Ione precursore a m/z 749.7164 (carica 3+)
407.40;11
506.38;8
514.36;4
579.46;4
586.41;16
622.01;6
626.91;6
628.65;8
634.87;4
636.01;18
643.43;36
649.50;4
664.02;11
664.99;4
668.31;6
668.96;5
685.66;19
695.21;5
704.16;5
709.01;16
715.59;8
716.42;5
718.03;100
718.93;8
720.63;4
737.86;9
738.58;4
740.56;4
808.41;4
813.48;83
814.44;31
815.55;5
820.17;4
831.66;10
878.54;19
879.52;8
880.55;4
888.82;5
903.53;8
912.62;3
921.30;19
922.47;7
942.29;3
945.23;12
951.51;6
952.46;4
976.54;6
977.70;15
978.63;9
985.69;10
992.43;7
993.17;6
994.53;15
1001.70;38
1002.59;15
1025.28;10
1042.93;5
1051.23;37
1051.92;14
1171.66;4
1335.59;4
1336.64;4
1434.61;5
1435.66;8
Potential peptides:
1. LESDFDTIATQNVPWQGVVK: 90%
PTMs: none
Molecular formula: C101H155N25O33
Explained intensity: 51%
Cleavages seen: 7 of 19
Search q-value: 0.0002
Neutral mass: 2246.127 Da
Order not fixed by the main ion series: L1-T7, T10-N12, P14-V18
Peak labels:
407.40;11 (y7^2+)
506.38;8 (none)
514.36;4 (none)
579.46;4 (none)
586.41;16 (none)
622.01;6 (none)
626.91;6 (none)
628.65;8 (y11^2+)
634.87;4 (none)
636.01;18 (none)
643.43;36 (none)
649.50;4 (none)
664.02;11 (y12^2+)
664.99;4 (none)
668.31;6 (b12^2+)
668.96;5 (none)
685.66;19 (none)
695.21;5 (none)
704.16;5 (none)
709.01;16 (b13-H2O^2+)
715.59;8 (none)
716.42;5 (none)
718.03;100 (b13^2+)
718.93;8 (none)
720.63;4 (y13^2+)
737.86;9 (none)
738.58;4 (none)
740.56;4 (none)
808.41;4 (b7)
813.48;83 (y7)
814.44;31 (y7 iso1)
815.55;5 (none)
820.17;4 (none)
831.66;10 (none)
878.54;19 (none)
879.52;8 (none)
880.55;4 (none)
888.82;5 (none)
903.53;8 (none)
912.62;3 (y8)
921.30;19 (b8)
922.47;7 (b8 iso1)
942.29;3 (none)
945.23;12 (none)
951.51;6 (none)
952.46;4 (none)
976.54;6 (none)
977.70;15 (none)
978.63;9 (none)
985.69;10 (none)
992.43;7 (b9)
993.17;6 (none)
994.53;15 (none)
1001.70;38 (b18^2+)
1002.59;15 (none)
1025.28;10 (none)
1042.93;5 (none)
1051.23;37 (b19^2+)
1051.92;14 (none)
1171.66;4 (none)
1335.59;4 (b12)
1336.64;4 (b12 iso1)
1434.61;5 (b13)
1435.66;8 (none)

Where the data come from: Organisms in this study: Bathymodiolus thermophilus and Bathymodiolus azoricus. Conditions of this sample: material: gill tissue. Protein digestion was performed with trypsin. MS2 resolution: low (0.5 m/z tolerance).